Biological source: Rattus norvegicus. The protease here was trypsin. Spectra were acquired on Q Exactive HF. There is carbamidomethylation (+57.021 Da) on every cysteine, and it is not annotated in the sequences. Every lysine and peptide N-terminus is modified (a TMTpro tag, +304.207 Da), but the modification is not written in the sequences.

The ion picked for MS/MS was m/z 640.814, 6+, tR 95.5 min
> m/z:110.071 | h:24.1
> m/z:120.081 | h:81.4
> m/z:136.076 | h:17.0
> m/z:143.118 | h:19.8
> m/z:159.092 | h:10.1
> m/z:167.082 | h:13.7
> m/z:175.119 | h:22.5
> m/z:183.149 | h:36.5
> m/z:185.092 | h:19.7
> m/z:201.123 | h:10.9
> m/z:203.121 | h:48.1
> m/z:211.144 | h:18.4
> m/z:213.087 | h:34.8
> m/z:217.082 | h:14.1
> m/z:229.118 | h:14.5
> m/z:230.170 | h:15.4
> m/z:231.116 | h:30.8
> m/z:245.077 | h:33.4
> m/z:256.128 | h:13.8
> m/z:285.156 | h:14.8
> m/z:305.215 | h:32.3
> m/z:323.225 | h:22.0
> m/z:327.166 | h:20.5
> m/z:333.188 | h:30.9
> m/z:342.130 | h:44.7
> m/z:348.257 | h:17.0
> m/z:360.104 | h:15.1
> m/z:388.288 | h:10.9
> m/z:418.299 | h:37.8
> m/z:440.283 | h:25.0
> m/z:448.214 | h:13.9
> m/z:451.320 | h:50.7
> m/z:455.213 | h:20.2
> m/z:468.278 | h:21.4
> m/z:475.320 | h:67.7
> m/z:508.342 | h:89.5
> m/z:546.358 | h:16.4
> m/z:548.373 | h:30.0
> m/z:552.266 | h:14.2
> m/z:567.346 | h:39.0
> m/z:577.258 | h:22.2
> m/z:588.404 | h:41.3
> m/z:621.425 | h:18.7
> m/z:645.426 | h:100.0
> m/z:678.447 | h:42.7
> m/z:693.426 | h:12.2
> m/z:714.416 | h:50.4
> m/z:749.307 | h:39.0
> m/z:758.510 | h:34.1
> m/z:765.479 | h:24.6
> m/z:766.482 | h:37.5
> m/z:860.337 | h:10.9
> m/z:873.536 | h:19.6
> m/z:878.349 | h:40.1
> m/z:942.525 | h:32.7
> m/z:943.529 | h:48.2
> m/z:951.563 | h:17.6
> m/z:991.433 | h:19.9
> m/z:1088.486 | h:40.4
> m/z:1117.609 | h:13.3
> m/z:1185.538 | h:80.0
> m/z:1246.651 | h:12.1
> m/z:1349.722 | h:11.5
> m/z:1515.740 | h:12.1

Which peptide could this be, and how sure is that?
LGLGIDEDEVTAEEPSAAVPDEIPPLEGDEDASR
Assignment confidence: very high, 99%

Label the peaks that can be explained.
175.119,y1
256.128,internal PSA
305.215,cleaved tag
327.166,internal PSAA
333.188,y3
342.130,internal PDE
360.104,internal DED
418.299,b1
448.214,y4
455.213,internal PDEI
475.320,b2
552.266,internal PDEIP
577.258,y5
588.404,b3
645.426,b4
749.307,y7
758.510,b5
860.337,y8-H2O
873.536,b6
878.349,y8
991.433,y9
1088.486,y10
1117.609,b8
1185.538,y11
1246.651,b9